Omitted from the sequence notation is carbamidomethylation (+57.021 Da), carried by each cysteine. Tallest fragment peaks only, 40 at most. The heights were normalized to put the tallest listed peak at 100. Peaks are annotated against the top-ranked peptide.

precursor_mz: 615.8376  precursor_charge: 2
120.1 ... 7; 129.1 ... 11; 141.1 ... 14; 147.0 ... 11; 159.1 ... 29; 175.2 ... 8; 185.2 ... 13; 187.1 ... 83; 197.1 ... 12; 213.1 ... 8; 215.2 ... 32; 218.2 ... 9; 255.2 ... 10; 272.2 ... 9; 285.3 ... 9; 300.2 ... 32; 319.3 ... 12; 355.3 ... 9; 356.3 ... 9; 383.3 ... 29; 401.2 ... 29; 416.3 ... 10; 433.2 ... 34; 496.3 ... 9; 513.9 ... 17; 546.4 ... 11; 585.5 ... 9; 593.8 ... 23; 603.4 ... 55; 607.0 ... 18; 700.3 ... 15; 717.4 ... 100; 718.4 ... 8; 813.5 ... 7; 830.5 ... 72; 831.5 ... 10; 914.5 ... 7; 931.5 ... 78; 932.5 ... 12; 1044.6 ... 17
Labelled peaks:
717.4	y7
187.1	b2
931.5	y9
830.5	y8
603.4	y6
433.2	y4
300.2	b3
383.3	b4-H2O
159.1	a2
401.2	b4
607.0	precursor-H2O 2+
1044.6	y10
513.9	y10-H2O 2+
700.3	y7-NH3
319.3	y3
932.5	y9 13C
129.1	y1-H2O
147.0	y1
546.4	y5
831.5	y8 13C
218.2	y2
272.2	a3
496.3	b5-H2O
718.4	y7 13C
914.5	y9-NH3
813.5	y8-NH3
Proposed sequence: GELTLNGINTAK
Probability correct: 0.99
Formula: C52H91N15O19 | Calculated mass: 1229.6616 Da | Measured neutral mass: 1229.661 Da | Residues the ladder does not order: G1-E2

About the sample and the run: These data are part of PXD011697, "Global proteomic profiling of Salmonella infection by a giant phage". Sample conditions: organism: Salmonella enterica serovar Typhimurium; material: cells; medium: M9CA medium with glucose. Peptides were produced with trypsin as the protease. What were the spectra measured on? Orbitrap Fusion Lumos. MS2 resolution: low (0.5 m/z tolerance).